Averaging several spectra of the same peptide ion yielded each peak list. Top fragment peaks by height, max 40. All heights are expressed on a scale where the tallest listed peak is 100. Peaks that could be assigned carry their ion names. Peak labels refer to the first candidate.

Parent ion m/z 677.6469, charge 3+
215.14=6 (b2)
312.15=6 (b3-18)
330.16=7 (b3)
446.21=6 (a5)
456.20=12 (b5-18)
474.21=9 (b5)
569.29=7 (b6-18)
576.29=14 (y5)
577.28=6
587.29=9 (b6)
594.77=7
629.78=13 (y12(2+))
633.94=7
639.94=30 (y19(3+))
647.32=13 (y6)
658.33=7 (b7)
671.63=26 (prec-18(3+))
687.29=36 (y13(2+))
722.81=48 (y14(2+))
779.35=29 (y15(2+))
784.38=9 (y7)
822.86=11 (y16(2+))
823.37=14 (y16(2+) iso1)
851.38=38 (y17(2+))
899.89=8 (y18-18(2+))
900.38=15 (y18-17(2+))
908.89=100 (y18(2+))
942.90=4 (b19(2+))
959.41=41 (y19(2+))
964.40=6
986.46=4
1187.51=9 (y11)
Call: LTDGSLADASDSNHATAEQK
ID confidence: 99%
Elemental formula: C81H131N25O36
Calculated monoisotopic mass: 2029.9189 Da
Cleavages seen: 13 of 19

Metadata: The specimen is from Zea mays. MS2 fragmentation method: CID.